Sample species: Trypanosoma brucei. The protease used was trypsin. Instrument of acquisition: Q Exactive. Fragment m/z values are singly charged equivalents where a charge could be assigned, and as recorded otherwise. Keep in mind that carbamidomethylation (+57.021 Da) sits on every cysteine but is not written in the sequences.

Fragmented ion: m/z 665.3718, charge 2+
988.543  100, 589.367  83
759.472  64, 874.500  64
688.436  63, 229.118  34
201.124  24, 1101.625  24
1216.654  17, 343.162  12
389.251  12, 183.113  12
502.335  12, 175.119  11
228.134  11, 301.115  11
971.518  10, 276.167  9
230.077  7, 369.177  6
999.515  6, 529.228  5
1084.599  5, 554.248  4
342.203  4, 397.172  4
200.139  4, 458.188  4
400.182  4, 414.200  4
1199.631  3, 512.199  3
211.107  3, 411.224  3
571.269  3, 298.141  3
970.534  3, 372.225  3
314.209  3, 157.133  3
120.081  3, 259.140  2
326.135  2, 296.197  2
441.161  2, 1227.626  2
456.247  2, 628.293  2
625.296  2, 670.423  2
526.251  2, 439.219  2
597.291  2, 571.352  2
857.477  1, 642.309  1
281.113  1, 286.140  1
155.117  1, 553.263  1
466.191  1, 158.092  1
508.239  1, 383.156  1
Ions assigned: 175.119: y1, 276.167: y2, 389.251: y3, 502.335: y4, 589.367: y5, 688.436: y6, 759.472: y7, 874.500: y8, 988.543: y9, 1101.625: y10, 1216.654: y11, 229.118: b2, 342.203: b3, 456.247: b4, 571.269: b5, 642.309: b6, 158.092: y1-NH3, 259.140: y2-NH3, 372.225: y3-NH3, 571.352: y5-H2O, 670.423: y6-H2O, 857.477: y8-NH3, 970.534: y9-H2O, 971.518: y9-NH3, 1084.599: y10-NH3, 1199.631: y11-NH3, 211.107: b2-H2O, 439.219: b4-NH3, 553.263: b5-H2O, 554.248: b5-NH3, 201.124: a2, 314.209: a3, 200.139: internal IN-CO, 228.134: internal IN, 230.077: internal ND, 286.140: internal DAV, 301.115: internal NDA, 343.162: internal DIN, 400.182: internal NDAV, 414.200: internal INDA, 458.188: internal DIND
What it could be:
1. LDINDAVSLLTR (99%)
Chemical formula: C57H100N16O20 | Theoretical neutral mass: 1328.7300 Da | Bonds covered: 11 of 11 | Neutral mass: 1328.729 Da | Residues whose order the peaks leave open: none